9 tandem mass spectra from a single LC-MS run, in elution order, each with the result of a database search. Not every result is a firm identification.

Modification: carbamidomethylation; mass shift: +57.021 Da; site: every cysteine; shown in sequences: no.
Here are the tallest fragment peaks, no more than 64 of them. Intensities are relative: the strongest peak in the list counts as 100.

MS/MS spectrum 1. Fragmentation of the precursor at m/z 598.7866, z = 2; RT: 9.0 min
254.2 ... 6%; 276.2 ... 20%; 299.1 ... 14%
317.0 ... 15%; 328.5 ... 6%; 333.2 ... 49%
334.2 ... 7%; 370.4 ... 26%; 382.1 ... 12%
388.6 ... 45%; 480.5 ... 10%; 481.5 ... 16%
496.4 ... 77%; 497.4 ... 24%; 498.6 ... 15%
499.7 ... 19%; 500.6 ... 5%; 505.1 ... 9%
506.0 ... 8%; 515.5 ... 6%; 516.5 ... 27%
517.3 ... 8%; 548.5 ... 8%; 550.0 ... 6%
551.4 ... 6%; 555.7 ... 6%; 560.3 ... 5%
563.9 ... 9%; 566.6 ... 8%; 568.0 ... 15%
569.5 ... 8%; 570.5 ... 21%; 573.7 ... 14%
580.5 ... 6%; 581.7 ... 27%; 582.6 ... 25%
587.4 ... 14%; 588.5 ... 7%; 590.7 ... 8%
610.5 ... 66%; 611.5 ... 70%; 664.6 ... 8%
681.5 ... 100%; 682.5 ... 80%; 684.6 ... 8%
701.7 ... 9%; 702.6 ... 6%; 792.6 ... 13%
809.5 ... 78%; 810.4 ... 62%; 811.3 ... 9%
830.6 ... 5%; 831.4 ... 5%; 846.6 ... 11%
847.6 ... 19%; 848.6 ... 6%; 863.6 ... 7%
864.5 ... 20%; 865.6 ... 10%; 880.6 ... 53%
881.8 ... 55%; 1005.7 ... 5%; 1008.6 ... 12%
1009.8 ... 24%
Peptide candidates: {"TSQAQANYGTR": "99%"}
Species: Streptomyces lividans
Residues the ladder does not order: T10-R11
Ions assigned:
276.2  y2
333.2  y3
370.4  b4-18
496.4  y4
497.4  y4 isotope
505.1  y9^2+
548.5  y10^2+
569.5  b6-18
570.5  b6-17
587.4  b6
588.5  b6 isotope
610.5  y5
664.6  y6-17
681.5  y6
792.6  y7-17
809.5  y7
846.6  b8-18
847.6  b8-17
848.6  b8-17 isotope
863.6  y8-17
864.5  b8
865.6  b8 isotope
880.6  y8
1008.6  y9

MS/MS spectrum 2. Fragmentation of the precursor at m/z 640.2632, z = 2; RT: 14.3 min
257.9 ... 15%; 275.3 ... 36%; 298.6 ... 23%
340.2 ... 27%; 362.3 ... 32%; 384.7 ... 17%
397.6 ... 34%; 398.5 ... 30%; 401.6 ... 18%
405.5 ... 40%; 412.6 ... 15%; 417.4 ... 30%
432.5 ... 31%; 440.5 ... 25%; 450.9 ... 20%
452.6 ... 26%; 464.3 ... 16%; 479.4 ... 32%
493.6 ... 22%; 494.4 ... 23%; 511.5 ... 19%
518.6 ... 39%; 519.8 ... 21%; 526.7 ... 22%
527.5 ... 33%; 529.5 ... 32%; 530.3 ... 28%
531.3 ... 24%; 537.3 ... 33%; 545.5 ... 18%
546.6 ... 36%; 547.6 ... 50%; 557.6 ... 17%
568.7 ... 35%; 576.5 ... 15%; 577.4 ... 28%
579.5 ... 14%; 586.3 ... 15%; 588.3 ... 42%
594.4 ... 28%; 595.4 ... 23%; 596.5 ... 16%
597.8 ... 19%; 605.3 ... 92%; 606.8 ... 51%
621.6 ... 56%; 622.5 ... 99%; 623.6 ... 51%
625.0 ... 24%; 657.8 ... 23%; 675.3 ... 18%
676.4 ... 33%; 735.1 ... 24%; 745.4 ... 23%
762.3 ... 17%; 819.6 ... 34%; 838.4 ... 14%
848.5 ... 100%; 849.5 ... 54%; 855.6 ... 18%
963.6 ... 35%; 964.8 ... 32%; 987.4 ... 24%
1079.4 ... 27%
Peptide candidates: {"GDGSDDGASGWQK": "99%"}
Species: Streptomyces lividans
Residues the ladder does not order: G1-S4, D6-G7, Q12-K13
Ions assigned:
275.3  y2
432.5  b5
518.6  y4
586.3  b7-18
605.3  y5
675.3  b8
676.4  y6
762.3  b9
819.6  b10
848.5  y8
849.5  y8 isotope
963.6  y9
987.4  b11-18

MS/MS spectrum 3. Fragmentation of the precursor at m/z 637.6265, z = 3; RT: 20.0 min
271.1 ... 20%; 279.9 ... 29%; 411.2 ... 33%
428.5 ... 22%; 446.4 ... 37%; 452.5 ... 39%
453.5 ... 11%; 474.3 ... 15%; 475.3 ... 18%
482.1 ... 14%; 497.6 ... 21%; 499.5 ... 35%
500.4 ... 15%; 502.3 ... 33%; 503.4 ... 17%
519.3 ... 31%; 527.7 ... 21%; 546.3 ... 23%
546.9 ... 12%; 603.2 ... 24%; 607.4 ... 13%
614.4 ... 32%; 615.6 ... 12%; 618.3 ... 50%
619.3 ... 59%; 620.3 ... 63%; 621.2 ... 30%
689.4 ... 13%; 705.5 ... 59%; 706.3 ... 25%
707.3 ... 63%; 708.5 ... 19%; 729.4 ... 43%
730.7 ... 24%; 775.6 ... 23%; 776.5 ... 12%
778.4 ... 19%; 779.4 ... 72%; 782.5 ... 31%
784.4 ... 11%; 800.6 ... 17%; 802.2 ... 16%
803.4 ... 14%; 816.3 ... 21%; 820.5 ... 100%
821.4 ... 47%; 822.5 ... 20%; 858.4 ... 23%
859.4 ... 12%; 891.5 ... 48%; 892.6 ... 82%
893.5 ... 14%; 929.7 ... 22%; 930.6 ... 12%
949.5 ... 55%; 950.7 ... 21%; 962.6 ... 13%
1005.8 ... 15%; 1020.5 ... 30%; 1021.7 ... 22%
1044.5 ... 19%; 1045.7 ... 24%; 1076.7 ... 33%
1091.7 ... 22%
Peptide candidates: {"SDEFWLELLAECGADR": "80%", "SDEFWLELALECGADR": "10%"}
Ions assigned (top candidate):
446.4  y8^2+
603.2  b10^2+
689.4  y6-18
707.3  y6
708.5  y6 isotope
778.4  y7 or b6
891.5  y8
1020.5  b8
1021.7  b8 isotope

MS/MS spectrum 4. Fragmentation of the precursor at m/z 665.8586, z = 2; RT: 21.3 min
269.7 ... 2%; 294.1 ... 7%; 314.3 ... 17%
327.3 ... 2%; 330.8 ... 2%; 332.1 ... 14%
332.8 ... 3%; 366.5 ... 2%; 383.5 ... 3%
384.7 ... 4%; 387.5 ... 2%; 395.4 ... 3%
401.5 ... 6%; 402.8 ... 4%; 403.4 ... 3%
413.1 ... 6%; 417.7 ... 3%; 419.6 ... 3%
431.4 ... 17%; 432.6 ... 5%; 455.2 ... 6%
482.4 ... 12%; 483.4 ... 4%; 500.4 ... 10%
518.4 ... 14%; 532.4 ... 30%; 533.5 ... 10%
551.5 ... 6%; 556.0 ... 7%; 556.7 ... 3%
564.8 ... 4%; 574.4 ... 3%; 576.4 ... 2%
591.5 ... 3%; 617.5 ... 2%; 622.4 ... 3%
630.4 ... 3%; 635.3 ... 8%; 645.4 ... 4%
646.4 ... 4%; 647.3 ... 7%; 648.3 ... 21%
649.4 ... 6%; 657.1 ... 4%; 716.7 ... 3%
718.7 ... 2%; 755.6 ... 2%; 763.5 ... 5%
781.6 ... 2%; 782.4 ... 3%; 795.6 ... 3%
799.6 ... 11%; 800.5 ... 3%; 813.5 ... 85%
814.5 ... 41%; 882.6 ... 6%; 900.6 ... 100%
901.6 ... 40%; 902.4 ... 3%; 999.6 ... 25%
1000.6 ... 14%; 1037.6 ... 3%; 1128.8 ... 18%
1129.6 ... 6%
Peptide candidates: {"TTEVSPAITHFK": "90%"}
Species: Streptomyces lividans
Residues the ladder does not order: T9-H10, F11-K12
Ions assigned:
314.3  b3-18
332.1  b3
403.4  a4
431.4  y3 or b4
500.4  b5-18 or y9^2+
518.4  b5
532.4  y4
533.5  y4 isotope
645.4  y5
716.7  y6
781.6  b8-18
795.6  y7-18
799.6  b8
800.5  b8 isotope
813.5  y7
814.5  y7 isotope
900.6  y8
901.6  y8 isotope
999.6  y9
1000.6  y9 isotope
1037.6  b10
1128.8  y10
1129.6  y10 isotope

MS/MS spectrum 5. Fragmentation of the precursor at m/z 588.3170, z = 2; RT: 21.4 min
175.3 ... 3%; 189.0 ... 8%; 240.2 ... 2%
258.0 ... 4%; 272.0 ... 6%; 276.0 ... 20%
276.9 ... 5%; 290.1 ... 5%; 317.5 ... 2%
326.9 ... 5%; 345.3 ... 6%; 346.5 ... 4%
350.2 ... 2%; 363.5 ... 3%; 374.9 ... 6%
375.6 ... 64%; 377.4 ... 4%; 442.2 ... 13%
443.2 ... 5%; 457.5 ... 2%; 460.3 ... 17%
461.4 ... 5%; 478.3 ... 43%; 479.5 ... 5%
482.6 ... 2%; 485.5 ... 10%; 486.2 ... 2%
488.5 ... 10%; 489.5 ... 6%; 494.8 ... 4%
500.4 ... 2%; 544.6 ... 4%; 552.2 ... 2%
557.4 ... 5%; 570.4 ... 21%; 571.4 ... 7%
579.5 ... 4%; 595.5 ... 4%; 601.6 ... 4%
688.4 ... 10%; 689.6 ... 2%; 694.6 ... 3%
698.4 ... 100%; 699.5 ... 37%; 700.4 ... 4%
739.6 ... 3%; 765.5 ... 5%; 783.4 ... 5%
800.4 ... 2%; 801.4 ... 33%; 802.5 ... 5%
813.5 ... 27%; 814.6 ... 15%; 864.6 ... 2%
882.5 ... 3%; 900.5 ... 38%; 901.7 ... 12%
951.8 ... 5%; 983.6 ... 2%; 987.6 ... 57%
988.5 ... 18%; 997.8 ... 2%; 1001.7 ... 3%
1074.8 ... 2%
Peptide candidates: {"TSSSDPLIVTR": "99%"}
Species: Streptomyces lividans
Residues the ladder does not order: T1-S2, P6-L7, V9-T10
Ions assigned:
175.3  y1
189.0  b2
276.0  b3 or y2
460.3  b5-18
461.4  b5-18 isotope
478.3  b5
479.5  b5 isotope
485.5  y9-18^2+
488.5  y4
557.4  b6-18
688.4  b7
698.4  y6
699.5  y6 isotope
783.4  b8-18
801.4  b8
802.5  b8 isotope
813.5  y7
814.6  y7 isotope
900.5  y8
901.7  y8 isotope
983.6  b10-18
987.6  y9
988.5  y9 isotope
1001.7  b10

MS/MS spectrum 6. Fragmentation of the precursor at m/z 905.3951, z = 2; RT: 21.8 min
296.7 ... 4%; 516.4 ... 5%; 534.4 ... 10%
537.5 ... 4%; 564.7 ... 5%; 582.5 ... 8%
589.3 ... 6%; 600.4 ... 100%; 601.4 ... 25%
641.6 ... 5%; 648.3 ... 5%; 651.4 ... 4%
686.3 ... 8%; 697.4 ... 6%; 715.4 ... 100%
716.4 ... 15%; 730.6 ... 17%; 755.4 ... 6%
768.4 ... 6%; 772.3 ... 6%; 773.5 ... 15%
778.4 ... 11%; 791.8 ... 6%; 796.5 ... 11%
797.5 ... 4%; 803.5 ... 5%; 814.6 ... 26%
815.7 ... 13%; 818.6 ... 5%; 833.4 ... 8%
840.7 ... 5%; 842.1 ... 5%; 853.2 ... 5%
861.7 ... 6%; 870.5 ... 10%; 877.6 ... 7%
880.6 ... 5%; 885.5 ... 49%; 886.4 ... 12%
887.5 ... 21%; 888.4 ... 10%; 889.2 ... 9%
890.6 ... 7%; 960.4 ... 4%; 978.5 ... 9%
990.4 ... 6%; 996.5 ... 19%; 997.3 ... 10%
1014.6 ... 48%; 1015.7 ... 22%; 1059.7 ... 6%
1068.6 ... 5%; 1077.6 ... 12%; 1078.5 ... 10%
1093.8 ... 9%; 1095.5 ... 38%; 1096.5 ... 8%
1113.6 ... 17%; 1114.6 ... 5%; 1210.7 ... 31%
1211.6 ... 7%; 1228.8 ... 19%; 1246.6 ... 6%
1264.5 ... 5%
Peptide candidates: {"YSDDTDVEAVDPQAER": "90%"}
Species: Streptomyces lividans
Residues the ladder does not order: Y1-T5, P12-R16
Ions assigned:
600.4  y5
601.4  y5 isotope
697.4  b6
715.4  y6
716.4  y6 isotope
768.4  a7
778.4  b7-18
796.5  b7
814.6  y7
815.7  y7 isotope
885.5  y8
886.4  y8 isotope
978.5  b9-18
996.5  b9
1014.6  y9
1015.7  y9 isotope
1077.6  b10-18
1078.5  b10-18 isotope
1095.5  b10
1096.5  b10 isotope
1113.6  y10
1114.6  y10 isotope
1210.7  b11
1228.8  y11

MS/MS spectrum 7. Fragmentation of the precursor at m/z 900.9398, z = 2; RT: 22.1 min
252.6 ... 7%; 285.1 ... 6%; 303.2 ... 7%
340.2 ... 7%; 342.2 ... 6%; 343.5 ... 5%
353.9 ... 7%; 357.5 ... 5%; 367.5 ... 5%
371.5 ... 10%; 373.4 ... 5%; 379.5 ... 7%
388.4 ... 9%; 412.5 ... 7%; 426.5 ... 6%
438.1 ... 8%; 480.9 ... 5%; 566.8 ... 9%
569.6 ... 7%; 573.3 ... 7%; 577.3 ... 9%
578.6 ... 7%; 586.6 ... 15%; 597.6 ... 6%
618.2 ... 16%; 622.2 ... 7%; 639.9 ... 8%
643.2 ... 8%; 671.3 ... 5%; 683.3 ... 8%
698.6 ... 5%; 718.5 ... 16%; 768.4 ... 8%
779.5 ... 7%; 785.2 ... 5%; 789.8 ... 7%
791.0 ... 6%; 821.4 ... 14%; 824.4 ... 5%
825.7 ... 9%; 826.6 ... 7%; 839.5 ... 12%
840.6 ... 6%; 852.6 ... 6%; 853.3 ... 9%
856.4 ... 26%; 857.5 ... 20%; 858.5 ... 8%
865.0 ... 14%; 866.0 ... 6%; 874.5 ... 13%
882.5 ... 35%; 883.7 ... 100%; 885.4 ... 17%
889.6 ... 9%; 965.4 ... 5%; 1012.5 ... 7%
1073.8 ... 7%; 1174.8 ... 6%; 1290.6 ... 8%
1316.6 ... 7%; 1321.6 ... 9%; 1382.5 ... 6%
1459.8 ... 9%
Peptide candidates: {"NAM(ox)M(ox)FTGQVATTQLQK": "90%"}
Species: Streptomyces lividans
Residues the ladder does not order: N1-M4, Q8-V9, T11-Q13, L14-K16
Ions assigned:
388.4  y3
718.5  y6
768.4  b7-17
785.2  b7
885.4  a8
1012.5  b9
1073.8  y10
1174.8  y11
1321.6  y12

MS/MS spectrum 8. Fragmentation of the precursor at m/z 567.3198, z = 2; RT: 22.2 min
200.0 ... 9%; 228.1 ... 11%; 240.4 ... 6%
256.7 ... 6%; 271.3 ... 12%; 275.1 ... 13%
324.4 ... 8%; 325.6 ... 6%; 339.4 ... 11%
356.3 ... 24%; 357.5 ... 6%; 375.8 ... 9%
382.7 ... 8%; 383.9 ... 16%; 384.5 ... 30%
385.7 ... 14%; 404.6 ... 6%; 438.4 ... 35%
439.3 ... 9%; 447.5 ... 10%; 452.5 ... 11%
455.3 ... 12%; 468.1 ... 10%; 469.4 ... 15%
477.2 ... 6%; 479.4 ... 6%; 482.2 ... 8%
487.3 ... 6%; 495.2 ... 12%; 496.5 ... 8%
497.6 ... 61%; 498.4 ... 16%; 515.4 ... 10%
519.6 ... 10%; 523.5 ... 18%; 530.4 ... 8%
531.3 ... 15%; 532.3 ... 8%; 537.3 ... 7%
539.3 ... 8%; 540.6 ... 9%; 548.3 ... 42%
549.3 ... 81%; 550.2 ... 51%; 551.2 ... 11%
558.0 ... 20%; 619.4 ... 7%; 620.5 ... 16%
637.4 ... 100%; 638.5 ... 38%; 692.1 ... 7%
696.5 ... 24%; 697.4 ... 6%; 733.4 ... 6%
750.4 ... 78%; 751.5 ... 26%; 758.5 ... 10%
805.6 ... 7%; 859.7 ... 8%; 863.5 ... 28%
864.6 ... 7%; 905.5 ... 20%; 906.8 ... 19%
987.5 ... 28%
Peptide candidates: {"AGAALLAQYQK": "99%"}
Species: Streptomyces lividans
Residues the ladder does not order: A1-A3, A7-Q8
Ions assigned:
200.0  b3
271.3  b4
275.1  y2
375.8  y6^2+
438.4  y3
439.3  y3 isotope
468.1  y8^2+
479.4  b6-18
497.6  b6
498.4  b6 isotope
548.3  y4-18
549.3  y4-17
619.4  y5-18
637.4  y5
638.5  y5 isotope
696.5  b8
697.4  b8 isotope
733.4  y6-17
750.4  y6
751.5  y6 isotope
859.7  b9
863.5  y7
864.6  y7 isotope
987.5  b10

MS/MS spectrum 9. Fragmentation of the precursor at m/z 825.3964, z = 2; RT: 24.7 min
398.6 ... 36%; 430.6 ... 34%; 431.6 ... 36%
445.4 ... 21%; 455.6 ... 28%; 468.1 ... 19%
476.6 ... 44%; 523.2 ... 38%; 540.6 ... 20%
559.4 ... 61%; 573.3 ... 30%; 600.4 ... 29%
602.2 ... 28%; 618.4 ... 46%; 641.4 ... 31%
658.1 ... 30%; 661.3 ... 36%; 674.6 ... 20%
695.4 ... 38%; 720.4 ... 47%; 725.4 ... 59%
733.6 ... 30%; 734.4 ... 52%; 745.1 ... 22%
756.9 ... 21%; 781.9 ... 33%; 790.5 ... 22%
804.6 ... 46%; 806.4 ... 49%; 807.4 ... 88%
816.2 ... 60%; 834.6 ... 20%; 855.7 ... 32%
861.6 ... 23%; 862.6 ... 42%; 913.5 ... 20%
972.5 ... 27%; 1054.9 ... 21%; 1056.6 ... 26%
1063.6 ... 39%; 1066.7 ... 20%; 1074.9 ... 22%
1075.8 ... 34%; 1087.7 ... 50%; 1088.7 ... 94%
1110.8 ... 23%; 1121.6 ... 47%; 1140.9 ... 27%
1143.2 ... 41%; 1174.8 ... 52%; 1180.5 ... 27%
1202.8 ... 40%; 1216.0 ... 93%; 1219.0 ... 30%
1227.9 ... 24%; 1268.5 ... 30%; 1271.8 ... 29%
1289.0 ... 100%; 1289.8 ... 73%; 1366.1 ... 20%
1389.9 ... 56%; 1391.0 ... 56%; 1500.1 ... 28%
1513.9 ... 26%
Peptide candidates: {"M(ox)LTNSDNDLAEALAR": "99%"}
Species: Streptomyces lividans
Residues the ladder does not order: M1-L2, N7-A10, A12-R15
Ions assigned:
430.6  y4
476.6  b4
559.4  y5
816.2  p-18^2+
972.5  y9
1087.7  y10
1174.8  y11
1271.8  y12-17
1289.0  y12
1289.8  y12 isotope
1389.9  y13
1391.0  y13 isotope

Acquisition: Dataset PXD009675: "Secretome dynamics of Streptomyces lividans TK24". The sample was prepared from Streptomyces lividans TK24. The protease used was trypsin. MS/MS fragmentation: CID. MS2 resolution: low (0.5 m/z tolerance).